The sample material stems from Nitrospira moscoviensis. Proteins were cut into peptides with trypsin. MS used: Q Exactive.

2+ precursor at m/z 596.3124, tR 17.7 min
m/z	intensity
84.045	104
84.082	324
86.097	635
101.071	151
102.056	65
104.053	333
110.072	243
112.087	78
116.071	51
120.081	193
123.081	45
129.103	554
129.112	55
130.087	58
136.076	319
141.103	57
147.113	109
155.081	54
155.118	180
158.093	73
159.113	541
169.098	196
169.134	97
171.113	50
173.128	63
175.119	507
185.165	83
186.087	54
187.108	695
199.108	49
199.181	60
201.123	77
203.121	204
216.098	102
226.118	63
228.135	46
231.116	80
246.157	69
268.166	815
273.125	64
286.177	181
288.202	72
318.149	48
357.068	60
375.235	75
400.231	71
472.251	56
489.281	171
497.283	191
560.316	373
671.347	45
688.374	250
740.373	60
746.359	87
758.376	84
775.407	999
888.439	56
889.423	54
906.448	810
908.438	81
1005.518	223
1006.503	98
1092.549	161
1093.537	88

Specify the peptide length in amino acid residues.
11 residues long.

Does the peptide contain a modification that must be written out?
The answer is no.

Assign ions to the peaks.
y1 +R: 175.12
y2 +L: 288.20
y3 +S: 375.24
y4 +N: 489.28
y5 +A: 560.32
y6 +Q: 688.37
y7 +S: 775.41
y8 +M: 906.45
y9 +V: 1005.52
y10 +S: 1092.55
b2 +VS: 187.11
b3 +V: 286.18
y1-NH3: 158.09
y4-NH3: 472.25
y6-NH3: 671.35
y7-NH3: 758.38
y8-H2O: 888.44
y8-NH3: 889.42
b2-H2O: 169.10
b3-H2O: 268.17
a2: 159.11
internal SL-CO: 173.13
internal AN: 186.09
internal SL: 201.12
internal VM-CO: 203.12
internal SQ: 216.10
internal VM: 231.12
internal SVM: 318.15
immonium Q-NH3: 84.05
immonium L/I: 86.10
immonium Q: 101.07
immonium M: 104.05
immonium R-NH3: 112.09
immonium R: 129.11

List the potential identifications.
VSVMSQANSLR
Est. probability: 0.99

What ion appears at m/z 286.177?
m/z 286.177 is labelled b3, which refers to the first 3 residues (VSV), charge 1+.